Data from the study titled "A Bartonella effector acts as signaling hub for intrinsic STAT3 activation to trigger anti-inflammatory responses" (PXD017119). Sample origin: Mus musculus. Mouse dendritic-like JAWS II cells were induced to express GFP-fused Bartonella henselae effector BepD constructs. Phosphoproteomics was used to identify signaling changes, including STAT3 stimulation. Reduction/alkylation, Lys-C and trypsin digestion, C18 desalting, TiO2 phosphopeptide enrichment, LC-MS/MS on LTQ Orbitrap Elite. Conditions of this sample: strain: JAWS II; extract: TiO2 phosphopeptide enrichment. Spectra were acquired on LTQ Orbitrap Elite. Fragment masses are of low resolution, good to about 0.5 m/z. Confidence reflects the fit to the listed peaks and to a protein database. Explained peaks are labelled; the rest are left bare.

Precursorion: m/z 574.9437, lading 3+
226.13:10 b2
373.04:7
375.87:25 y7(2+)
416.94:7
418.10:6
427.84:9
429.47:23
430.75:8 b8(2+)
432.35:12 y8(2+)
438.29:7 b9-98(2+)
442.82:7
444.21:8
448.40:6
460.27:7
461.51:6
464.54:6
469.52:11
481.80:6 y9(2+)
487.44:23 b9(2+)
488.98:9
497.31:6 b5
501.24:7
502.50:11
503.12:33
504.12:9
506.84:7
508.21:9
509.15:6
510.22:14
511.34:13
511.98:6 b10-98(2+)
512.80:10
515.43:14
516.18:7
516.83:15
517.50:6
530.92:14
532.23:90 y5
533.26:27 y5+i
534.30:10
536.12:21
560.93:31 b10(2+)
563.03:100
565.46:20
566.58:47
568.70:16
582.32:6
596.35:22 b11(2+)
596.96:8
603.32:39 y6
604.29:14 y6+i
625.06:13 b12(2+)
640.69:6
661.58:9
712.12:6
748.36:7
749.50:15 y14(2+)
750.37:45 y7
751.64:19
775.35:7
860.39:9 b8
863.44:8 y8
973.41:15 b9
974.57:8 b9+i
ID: PKPSSS[Phospho]PVIFAGGQDR - 0.80; else PKPSS[Phospho]SPVIFAGGQDR - 0.10; else PKPS[Phospho]SSPVIFAGGQDR - 0.05
Same sequence; the site is what is uncertain.
Protein match: Poly(rC)-binding protein 2 (Pcbp2, Q61990); Location: 180-195; Protein's organism: Mus musculus